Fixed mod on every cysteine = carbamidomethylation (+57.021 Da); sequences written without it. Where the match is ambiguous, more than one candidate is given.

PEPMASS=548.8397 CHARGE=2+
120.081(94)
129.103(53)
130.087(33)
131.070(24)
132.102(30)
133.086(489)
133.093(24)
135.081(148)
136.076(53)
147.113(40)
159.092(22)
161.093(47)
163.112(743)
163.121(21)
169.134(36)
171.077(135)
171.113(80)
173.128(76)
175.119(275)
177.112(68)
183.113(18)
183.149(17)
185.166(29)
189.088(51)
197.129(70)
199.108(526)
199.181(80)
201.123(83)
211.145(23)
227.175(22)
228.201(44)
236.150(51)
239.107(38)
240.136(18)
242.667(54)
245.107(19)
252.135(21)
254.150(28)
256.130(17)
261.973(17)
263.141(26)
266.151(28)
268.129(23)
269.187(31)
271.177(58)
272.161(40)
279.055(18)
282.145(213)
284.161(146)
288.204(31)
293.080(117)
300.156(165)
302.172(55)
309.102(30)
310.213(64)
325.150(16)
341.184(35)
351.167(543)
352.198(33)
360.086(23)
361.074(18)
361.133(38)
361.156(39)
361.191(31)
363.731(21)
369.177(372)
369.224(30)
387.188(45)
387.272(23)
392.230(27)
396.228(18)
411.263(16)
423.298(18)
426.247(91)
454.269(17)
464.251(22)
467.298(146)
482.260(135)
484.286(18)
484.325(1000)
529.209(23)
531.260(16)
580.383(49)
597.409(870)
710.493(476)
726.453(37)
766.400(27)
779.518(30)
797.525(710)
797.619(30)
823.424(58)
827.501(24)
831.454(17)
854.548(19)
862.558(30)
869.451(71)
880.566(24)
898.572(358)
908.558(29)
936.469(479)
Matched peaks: 161.093: int(TS-CO), 169.134: int(PV-CO), 171.077: int(TS-H2O), 171.113: a2+, 173.128: int(VT-CO), 175.119: y1+, 183.113: int(VT-H2O), 183.149: int(LP-CO), 189.088: int(TS), 197.129: int(PV), 199.108: b2+, 199.181: int(IL-CO), 201.123: int(VT), 211.145: int(LP), 227.175: int(IL), 271.177: y2-NH3+, 272.161: a3+, 282.145: b3-H2O+, 284.161: int(TSI-H2O), 288.204: y2+, 300.156: b3+, 302.172: int(TSI), 310.213: int(LPV), 369.177: b4-H2O+, 387.188: b4+, 387.272: y3+, 411.263: int(SILP), 423.298: int(ILPV), 467.298: y4-NH3+, 482.260: b5-H2O+, 484.325: y4+, 580.383: y5-NH3+, 597.409: y5+, 710.493: y6+, 779.518: y7-H2O+, 797.525: y7+, 880.566: y8-H2O+, 898.572: y8+
Best candidate: (ac)-GVTSILPVLR
Certainty: 0.85
Calculated monoisotopic mass: 1095.6652 Da
Error: -0.3 ppm
Intensity explained: 60%
Backbone bonds with an ion: 8 of 9
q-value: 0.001
Protein match: Stalled ribosome sensor GCN1 (GCN1, Q92616)
Taxon: Homo sapiens

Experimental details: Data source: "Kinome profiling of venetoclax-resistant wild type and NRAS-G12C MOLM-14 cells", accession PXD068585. The sample material stems from Homo sapiens. Sample details: strain: MOLM-14; material: cells; genotype: NRAS G12C; extract: multiplexed kinase inhibitor bead enrichment. Cleavage enzyme: trypsin. Fragmentation: HCD; instrument: Q Exactive HF.